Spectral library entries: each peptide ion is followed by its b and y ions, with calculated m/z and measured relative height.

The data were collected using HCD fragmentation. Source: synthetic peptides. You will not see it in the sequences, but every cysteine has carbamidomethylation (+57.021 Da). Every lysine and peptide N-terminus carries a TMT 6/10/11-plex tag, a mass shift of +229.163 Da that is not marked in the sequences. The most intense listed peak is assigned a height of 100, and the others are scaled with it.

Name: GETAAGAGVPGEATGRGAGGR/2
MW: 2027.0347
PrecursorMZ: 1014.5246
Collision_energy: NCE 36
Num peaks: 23
175.119 23 y1+
287.192 12 b1+
416.234 26 b2+
417.220 35 y5+
517.282 28 b3+
543.276 7 y12++
588.319 30 b4+
659.356 35 b5+
716.378 24 b6+
756.387 11 y18++
787.415 31 b7+
802.428 26 y9+
806.418 12 b16++
806.911 52 y19++
844.436 59 b8+
870.447 9 b18++
927.469 36 b20++
943.505 100 b9+
988.492 10 y11+
1085.545 45 y12+
1226.621 21 b12+
1241.635 12 y14+
1369.693 8 y16+

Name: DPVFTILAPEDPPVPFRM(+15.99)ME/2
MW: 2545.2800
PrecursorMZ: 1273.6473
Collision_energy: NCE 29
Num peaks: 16
345.197 27 b1+
541.318 7 b3+
688.387 8 b4+
789.434 9 b5+
826.359 4 y6+
902.518 14 b6+
1015.603 20 b7+
1086.640 35 b8+
1101.552 2 y19++
1119.533 100 y9+
1200.121 2 b19++
1312.735 2 b10+
1427.762 56 b11+
1460.655 7 y12+
1531.692 3 y13+
1644.776 2 y14+

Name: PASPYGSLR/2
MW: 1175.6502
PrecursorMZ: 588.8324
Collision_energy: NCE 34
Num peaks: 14
175.119 100 y1+
288.203 6 y2+
327.223 3 b1+
375.235 2 y3+
398.260 34 b2+
432.257 6 y4+
485.292 62 b3+
595.320 3 y5+
692.373 34 y6+
745.408 22 b5+
779.405 24 y7+
802.430 23 b6+
850.442 16 y8+
889.462 42 b7+

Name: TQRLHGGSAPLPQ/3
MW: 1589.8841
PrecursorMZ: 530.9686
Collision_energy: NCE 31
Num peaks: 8
147.076 13 y1+
244.129 98 y2+
433.264 1 b5++
533.801 5 b8++
569.320 38 b9++
617.846 37 b10++
674.388 100 b11++
1137.633 1 b9+

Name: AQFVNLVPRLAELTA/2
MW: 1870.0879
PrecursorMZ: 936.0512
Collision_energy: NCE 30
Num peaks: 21
191.103 10 y2+
301.207 61 b1+
429.266 64 b2+
576.334 44 b3+
627.880 15 b9++
675.403 47 b4+
684.422 6 b10++
719.940 11 b11++
784.462 96 b12++
789.446 37 b5+
841.004 52 b13++
870.504 72 y8+
891.527 69 b14++
902.530 47 b6+
969.573 24 y9+
1001.598 100 b7+
1082.657 15 y10+
1196.700 38 y11+
1295.768 31 y12+
1442.837 22 y13+
1570.895 20 y14+

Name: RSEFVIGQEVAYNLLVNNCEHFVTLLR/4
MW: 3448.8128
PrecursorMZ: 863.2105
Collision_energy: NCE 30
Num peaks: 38
175.119 27 y1+
288.203 9 y2+
401.287 8 y3+
424.745 15 b5++
443.269 16 y7++
481.287 22 b6++
502.335 15 y4+
507.790 8 y8++
509.798 11 b7++
573.827 27 b8++
601.403 14 y5+
638.348 100 b9++
644.827 13 y10++
687.883 65 b10++
701.848 32 y11++
723.401 94 b11++
748.472 23 y6+
751.383 35 y12++
804.933 37 b12++
807.925 28 y13++
848.483 19 b5+
861.954 82 b13++
864.467 19 y14++
885.531 14 y7+
901.457 13 b21+++
918.496 72 b14++
921.488 25 y15++
950.480 11 b22+++
975.038 34 b15++
1003.020 28 y16++
1014.573 19 y8+
1024.573 29 b16++
1038.538 39 y17++
1088.073 27 y18++
1152.594 11 y19++
1174.604 18 y9+
1402.690 41 y11+
1501.758 22 y12+

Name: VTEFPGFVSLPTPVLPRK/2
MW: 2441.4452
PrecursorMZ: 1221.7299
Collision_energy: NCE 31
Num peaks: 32
329.239 29 b1+
376.276 11 y1+
430.286 13 b2+
559.329 64 b3+
629.430 14 y3+
668.929 2 y10++
706.397 100 b4+
742.514 6 y4+
803.450 5 b5+
860.472 7 b6+
869.035 27 y14++
938.635 14 y6+
942.569 22 y15++
1007.090 4 y16++
1007.540 21 b7+
1034.096 6 b17++
1039.682 3 y7+
1057.614 16 y17++
1106.608 22 b8+
1136.735 68 y8+
1193.640 17 b9+
1249.819 10 y9+
1306.724 28 b10+
1336.851 27 y10+
1435.920 14 y11+
1504.825 5 b12+
1582.988 3 y12+
1640.010 6 y13+
1700.946 2 b14+
1737.062 61 y14+
1814.030 4 b15+
1884.131 10 y15+

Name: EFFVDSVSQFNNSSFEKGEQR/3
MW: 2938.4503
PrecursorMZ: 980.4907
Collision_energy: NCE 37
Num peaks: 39
175.119 38 y1+
303.178 74 y2+
359.213 97 b1+
423.753 28 y5++
432.220 5 y3+
488.275 5 y6++
489.242 28 y4+
506.281 64 b2+
561.809 11 y7++
605.325 10 y8++
648.841 12 y9++
653.350 86 b3+
705.862 18 y10++
752.418 41 b4+
762.884 10 y11++
836.418 14 y12++
846.500 19 y5+
867.445 100 b5+
900.447 7 y13++
943.963 15 y14++
954.477 52 b6+
993.498 5 y15++
1037.014 24 y16++
1053.545 22 b7+
1094.527 10 y17++
1140.578 17 b8+
1144.061 7 y18++
1209.642 12 y8+
1217.595 7 y19++
1254.626 3 b18++
1268.636 9 b9+
1291.130 5 y20++
1296.675 11 y9+
1319.147 4 b19++
1383.177 8 b20++
1410.718 9 y10+
1415.704 4 b10+
1524.760 9 y11+
1671.829 3 y12+

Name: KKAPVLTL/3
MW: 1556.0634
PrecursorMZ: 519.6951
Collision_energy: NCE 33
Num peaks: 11
132.102 19 y1+
233.150 65 y2+
294.218 6 b1++
346.234 4 y3+
472.847 12 b2++
508.365 35 b3++
542.355 4 y5+
556.892 6 b4++
606.426 90 b5++
662.968 100 b6++
713.492 29 b7++

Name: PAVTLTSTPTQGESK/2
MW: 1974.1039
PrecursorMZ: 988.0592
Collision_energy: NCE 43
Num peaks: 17
327.223 5 b1+
376.276 25 y1+
398.260 100 b2+
463.308 32 y2+
497.328 55 b3+
592.350 5 y3+
598.376 42 b4+
649.372 17 y4+
711.460 13 b5+
777.430 5 y5+
812.508 8 b6+
878.478 2 y6+
899.540 4 b7+
975.531 14 y7+
1000.588 1 b8+
1076.578 2 y8+
1163.611 2 y9+

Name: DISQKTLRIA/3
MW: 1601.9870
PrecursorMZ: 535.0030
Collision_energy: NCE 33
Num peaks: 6
345.197 67 b1+
458.281 33 b2+
515.818 100 b5++
566.342 67 b6++
622.884 33 b7++
629.906 100 y9++

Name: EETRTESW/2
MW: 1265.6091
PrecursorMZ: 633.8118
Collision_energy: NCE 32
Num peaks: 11
205.097 27 y1+
292.129 41 y2+
359.213 20 b1+
373.206 21 b4++
423.730 9 b5++
488.255 100 b2+
531.767 44 b7++
589.303 11 b3+
779.368 59 y6+
908.411 30 y7+
975.494 6 b6+

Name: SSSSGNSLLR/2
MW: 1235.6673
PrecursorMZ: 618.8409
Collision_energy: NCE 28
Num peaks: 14
175.119 100 y1+
317.202 19 b1+
401.287 6 y3+
404.234 13 b2+
491.266 11 b3+
578.298 10 b4+
659.383 9 y6+
746.416 10 y7+
749.363 12 b6+
833.448 8 y8+
836.395 31 b7+
920.480 16 y9+
949.479 45 b8+
1062.563 48 b9+